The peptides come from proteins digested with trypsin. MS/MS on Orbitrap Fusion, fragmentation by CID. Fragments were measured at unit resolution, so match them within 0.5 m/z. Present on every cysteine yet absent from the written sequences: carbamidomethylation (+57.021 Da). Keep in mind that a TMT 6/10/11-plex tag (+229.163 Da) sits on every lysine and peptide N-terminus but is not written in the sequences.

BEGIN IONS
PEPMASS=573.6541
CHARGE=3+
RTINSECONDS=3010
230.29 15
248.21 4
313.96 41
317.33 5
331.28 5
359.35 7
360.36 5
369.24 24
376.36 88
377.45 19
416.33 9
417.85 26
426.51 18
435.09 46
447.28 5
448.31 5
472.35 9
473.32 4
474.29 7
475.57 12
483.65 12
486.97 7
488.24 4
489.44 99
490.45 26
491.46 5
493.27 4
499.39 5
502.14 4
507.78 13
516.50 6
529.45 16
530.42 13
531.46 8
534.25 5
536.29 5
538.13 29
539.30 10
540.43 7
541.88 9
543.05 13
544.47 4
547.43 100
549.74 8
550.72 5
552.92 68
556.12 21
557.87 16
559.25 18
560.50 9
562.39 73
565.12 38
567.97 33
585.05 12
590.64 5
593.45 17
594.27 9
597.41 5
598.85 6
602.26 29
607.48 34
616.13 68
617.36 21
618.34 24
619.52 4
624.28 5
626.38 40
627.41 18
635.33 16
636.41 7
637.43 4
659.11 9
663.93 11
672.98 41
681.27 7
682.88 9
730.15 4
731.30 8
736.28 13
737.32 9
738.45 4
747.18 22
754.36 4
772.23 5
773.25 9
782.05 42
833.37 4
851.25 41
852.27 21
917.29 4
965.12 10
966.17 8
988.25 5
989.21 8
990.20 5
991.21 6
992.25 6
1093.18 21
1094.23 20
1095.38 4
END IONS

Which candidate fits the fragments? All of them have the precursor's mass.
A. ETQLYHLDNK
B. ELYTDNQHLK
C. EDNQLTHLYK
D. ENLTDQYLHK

B - ELYTDNQHLK. The counts of b and y ions that match are 5 for A, 17 for B, 8 for C and 10 for D.

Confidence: 99%
Peaks accounted for: 313.96 [y3(2+)] | 331.28 [a1] | 376.36 [y1] | 377.45 [y1+i] | 426.51 [b5(2+) or y5-NH3(2+)] | 435.09 [y5(2+)] | 472.35 [b2 or y2-NH3] | 489.44 [y2] | 490.45 [y2+i] | 543.05 [y7(2+)] | 547.43 [b7(2+)] | 567.97 [precursor-H2O(3+)] | 607.48 [a3] | 616.13 [b8(2+)] | 624.28 [y8(2+)] | 626.38 [y3] | 627.41 [y3+i] | 635.33 [b3] | 636.41 [b3+i] | 736.28 [b4] | 754.36 [y4] | 851.25 [b5] | 852.27 [b5+i]